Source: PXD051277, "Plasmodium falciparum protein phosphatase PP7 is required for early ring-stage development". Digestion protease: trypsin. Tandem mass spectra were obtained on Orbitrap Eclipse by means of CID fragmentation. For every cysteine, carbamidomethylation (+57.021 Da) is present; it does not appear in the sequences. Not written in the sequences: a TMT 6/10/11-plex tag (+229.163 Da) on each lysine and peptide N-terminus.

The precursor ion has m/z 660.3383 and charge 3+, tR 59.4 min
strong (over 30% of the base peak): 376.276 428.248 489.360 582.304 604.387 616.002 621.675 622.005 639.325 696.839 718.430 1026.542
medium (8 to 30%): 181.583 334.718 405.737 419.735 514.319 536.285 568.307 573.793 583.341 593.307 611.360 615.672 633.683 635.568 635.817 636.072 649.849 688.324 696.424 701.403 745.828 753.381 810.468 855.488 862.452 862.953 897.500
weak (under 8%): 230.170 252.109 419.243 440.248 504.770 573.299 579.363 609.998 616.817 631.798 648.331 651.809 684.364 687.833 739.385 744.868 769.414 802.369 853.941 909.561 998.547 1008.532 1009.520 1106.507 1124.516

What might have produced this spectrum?
NGLS[Phospho]INSEHNDLK 99%

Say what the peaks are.
376.276: y1, 489.360: y2, 604.387: y3, 718.430: y4, 855.488: y5, 428.248: y5++, 536.285: y7++, 593.307: y8++, 649.849: y9++, 514.319: b3, 1124.516: b8, 745.828: b11++, 802.369: b12++, 701.403: y4-NH3, 419.243: y5-H2O++, 419.735: y5-NH3++, 684.364: y10-H3PO4++, 769.414: y12-H3PO4++, 583.341: b4-H3PO4, 696.424: b5-H3PO4, 810.468: b6-H3PO4, 897.500: b7-H3PO4, 1026.542: b8-H3PO4, 1106.507: b8-H2O, 582.304: b9-H3PO4++, 639.325: b10-H3PO4++, 696.839: b11-H3PO4++, 753.381: b12-H3PO4++, 252.109: int(HN), 230.170: whole tag

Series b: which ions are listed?
b3, b8, b11 and b12.

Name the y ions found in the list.
y1, y2, y3, y4, y5, y7, y8 and y9.